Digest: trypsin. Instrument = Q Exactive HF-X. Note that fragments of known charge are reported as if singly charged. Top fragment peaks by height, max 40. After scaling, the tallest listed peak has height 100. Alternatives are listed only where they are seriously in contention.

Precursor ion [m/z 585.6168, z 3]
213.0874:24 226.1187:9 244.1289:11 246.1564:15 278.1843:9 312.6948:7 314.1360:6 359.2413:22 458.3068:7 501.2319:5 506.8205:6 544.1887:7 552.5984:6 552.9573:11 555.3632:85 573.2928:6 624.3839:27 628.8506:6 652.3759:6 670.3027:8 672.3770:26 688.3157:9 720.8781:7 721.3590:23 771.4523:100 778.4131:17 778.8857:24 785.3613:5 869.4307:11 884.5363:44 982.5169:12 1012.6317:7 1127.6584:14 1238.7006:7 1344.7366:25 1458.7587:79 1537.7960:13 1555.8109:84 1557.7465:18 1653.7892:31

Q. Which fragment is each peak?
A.
* 213.0874 = internal PD
* 244.1289 = internal DK
* 246.1564 = y2
* 278.1843 = y5^2
* 312.6948 = y6-H3PO4^2
* 314.1360 = b3
* 359.2413 = y3
* 458.3068 = y4
* 506.8205 = y9-H3PO4^2
* 544.1887 = internal PDSED
* 552.9573 = parent-H3PO4^3
* 555.3632 = y5
* 624.3839 = y6-H3PO4
* 628.8506 = y11-H3PO4^2
* 672.3770 = y12-H3PO4^2
* 721.3590 = y12^2
* 771.4523 = y7-H3PO4
* 778.4131 = y14-H3PO4^2
* 869.4307 = y7
* 884.5363 = y8-H3PO4
* 982.5169 = y8
* 1012.6317 = y9-H3PO4
* 1127.6584 = y10-H3PO4
* 1458.7587 = y13-H3PO4
* 1555.8109 = y14-H3PO4
* 1653.7892 = y14

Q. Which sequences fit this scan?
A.
#1 TPDSEDKLFS(ph)PVIAR, probability 0.99

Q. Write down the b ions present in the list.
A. b3.

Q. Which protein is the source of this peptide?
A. DENN domain-containing protein 4C (DENND4C, Q5VZ89), residues 1216 to 1230.

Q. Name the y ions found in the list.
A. y2, y3, y4, y5, y7, y8, y12 and y14.

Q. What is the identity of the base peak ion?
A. The peak at m/z 771.4523 is the ion y7-H3PO4, which here means the last 7 residues (FSPVIAR), charge 1+ after loss of phosphoric acid.